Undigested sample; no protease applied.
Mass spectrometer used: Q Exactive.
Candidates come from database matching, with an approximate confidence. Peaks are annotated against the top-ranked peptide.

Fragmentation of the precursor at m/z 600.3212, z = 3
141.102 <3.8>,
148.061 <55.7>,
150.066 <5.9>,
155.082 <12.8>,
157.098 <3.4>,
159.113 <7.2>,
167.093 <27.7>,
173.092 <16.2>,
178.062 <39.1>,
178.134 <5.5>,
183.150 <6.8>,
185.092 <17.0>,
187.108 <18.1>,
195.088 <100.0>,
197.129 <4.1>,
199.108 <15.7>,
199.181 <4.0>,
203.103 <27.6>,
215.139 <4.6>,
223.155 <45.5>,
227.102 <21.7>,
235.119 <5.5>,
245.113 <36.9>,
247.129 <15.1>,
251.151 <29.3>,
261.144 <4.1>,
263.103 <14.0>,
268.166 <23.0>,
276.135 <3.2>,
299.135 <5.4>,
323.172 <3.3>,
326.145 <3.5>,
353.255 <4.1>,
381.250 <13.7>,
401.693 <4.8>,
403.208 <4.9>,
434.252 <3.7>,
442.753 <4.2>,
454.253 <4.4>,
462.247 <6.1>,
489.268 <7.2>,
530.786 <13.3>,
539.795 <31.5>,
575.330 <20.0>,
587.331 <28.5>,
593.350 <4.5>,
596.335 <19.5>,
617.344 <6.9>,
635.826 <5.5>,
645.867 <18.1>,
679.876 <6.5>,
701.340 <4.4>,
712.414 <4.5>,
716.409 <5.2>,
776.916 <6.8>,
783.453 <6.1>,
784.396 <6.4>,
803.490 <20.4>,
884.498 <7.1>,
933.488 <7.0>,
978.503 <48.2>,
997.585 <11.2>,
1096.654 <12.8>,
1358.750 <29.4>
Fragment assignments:
| m/z | ion |
|---|---|
| 148.061 | y1 |
| 167.093 | a2 |
| 195.088 | b2 |
| 247.129 | y2 |
| 268.166 | internal-PGI |
| 381.250 | internal-PGII |
| 403.208 | internal-PPHA |
| 434.252 | a5 |
| 462.247 | b5 |
| 489.268 | b10(2+) |
| 530.786 | b11-H2O(2+) |
| 539.795 | b11(2+) |
| 575.330 | b6 |
| 587.331 | b12-H2O(2+) |
| 596.335 | b12(2+) |
| 617.344 | internal-PPHATL |
| 645.867 | b13(2+) |
| 776.916 | b15(2+) |
Possible sequences:
  GHPGIIPPHATLVFDVE (confident)
Elemental formula: C84H127N21O23
Mass error: +0.2 ppm
Explained intensity: 42%
Cleavages seen: 9 of 16
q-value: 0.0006
From protein: Peptidyl-prolyl cis-trans isomerase FKBP1A (Fkbp1a, P26883)
Protein positions: 87-103
Organism: Mus musculus
Order not fixed by the main ion series: G1-H2, P3-I5, P7-A10, F14-D15